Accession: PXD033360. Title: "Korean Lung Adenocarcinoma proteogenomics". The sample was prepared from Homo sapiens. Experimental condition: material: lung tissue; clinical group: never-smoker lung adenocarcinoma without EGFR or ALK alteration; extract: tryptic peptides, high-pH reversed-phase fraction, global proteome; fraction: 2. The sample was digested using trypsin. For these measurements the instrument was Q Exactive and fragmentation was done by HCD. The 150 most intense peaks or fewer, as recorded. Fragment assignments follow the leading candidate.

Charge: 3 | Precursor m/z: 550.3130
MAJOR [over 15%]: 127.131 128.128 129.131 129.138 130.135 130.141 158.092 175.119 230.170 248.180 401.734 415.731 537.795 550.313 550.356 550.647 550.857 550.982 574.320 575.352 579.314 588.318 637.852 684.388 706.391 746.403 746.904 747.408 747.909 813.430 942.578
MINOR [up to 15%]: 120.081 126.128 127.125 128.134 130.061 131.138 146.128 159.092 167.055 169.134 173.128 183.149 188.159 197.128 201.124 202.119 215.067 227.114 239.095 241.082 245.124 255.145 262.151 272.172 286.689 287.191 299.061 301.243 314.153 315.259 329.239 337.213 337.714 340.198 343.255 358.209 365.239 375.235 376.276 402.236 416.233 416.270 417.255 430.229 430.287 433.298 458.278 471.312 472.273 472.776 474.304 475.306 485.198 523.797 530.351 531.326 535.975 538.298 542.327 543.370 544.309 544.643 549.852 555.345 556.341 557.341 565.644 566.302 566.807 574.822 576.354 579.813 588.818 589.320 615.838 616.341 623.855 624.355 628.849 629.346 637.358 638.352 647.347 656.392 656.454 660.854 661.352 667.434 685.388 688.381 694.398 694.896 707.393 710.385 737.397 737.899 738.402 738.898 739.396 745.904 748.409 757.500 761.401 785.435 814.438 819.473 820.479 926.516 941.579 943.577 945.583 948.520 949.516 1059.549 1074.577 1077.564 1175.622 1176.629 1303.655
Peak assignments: 175.12 y1 +R | 262.15 y2 +S | 375.24 y3 +L | 474.30 y4 +V | 575.35 y5 +T | 706.39 y6 +M | 819.47 y7 +L | 948.52 y8 +E | 1077.56 y9 +E | 660.85 y11^2+ +SR | 329.24 b1 +[+229.1629]-V | 416.27 b2 +S | 286.69 b3^2+ +R | 415.73 b5^2+ +EE | 472.27 b6^2+ +L | 1074.58 b7 +M | 537.80 b7^2+ | 1175.62 b8 +T | 588.32 b8^2+ | 637.85 b9^2+ +V | 694.40 b10^2+ +L | 158.09 y1-17 | 245.12 y2-17 | 358.21 y3-17 | 557.34 y5-18 | 688.38 y6-18 | 1059.55 y9-18 | 1303.66 y11-17 | 555.35 b3-17 | 684.39 b4-17 | 813.43 b5-17 | 926.52 b6-17 | 579.31 b8-18^2+ | 628.85 b9-18^2+ | 301.24 a1 | 544.31 precursor-18^3+ | 550.31 precursor^3+ | 173.13 int(TV-28) | 201.12 int(TV) | 230.17 intact tag | 126.13 tag reporter | 127.13 tag reporter | 127.13 tag reporter | 128.13 tag reporter | 128.13 tag reporter | 129.13 tag reporter | 129.14 tag reporter | 130.14 tag reporter | 130.14 tag reporter | 131.14 tag reporter | 287.19 b3^2+ isotope | 416.23 b5^2+ isotope | 472.78 b6^2+ isotope | 475.31 y4 isotope | 538.30 b7^2+ isotope | 544.64 precursor-18^3+ isotope | 550.65 precursor^3+ isotope | 550.98 precursor^3+ 2nd isotope | 576.35 y5 isotope | 579.81 b8-18^2+ isotope | 588.82 b8^2+ isotope | 589.32 b8^2+ 2nd isotope | 629.35 b9-18^2+ isotope | 638.35 b9^2+ isotope | 661.35 y11^2+ isotope | 685.39 b4-17 isotope | 694.90 b10^2+ isotope | 707.39 y6 isotope | 814.44 b5-17 isotope | 820.48 y7 isotope | 949.52 y8 isotope | 1176.63 b8 isotope
Leading candidate: [+229.1629]-VSREELMTVLSR (0.99)
Molecular formula: C67[13C]4H126N19[15N]O22S; Monoisotopic mass: 1647.9181 Da; Mass error: -0.6 ppm; Intensity explained: 65%; Backbone bonds with an ion: 11 of 11; From protein: Laminin subunit alpha-3 (LAMA3, Q16787); Location: 1601-1612; Protein's organism: Homo sapiens; Precursor neutral mass: 1647.917 Da; Cleavage: one end was not made by the enzyme